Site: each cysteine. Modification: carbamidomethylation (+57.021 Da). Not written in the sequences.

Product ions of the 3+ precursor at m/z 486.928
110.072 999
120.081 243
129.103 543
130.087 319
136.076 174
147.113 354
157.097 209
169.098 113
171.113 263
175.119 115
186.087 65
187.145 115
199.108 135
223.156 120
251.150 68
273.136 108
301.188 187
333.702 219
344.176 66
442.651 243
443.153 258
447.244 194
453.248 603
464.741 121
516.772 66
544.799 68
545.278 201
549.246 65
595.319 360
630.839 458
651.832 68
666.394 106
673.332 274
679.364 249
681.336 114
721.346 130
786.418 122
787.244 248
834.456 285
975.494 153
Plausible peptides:
1. TPATLGHN[Deamidated]TRVYK (95%)
PTMs: deamidation on N8 | Formula: C64H103N19O20 | Bonds covered: 7 of 12 | Precursor neutral mass: 1457.762 Da | Order taken from the database: G6-N8, T9-Y12
Assigned peaks:
- y1, 147.113
- y5, 666.394
- y5 2+, 333.702
- y8, 975.494
- y9 2+, 544.799
- y10 2+, 595.319
- y11 2+, 630.839
- y12 2+, 679.364
- y12 3+, 453.248
- b2, 199.108
- y1-H2O, 129.103
- y1-NH3, 130.087
- b10-H2O 2+, 516.772
- a2, 171.113
- PA internal, 169.098
- imm(H), 110.072
- imm(Y), 136.076

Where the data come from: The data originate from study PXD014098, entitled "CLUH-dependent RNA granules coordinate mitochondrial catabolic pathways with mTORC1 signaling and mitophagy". The sample was taken from Mus musculus. Sample conditions: material: primary hepatocytes; genotype: liver-specific Cluh knockout. The proteins underwent trypsin digestion. For these measurements the instrument was Q Exactive and fragmentation was done by HCD.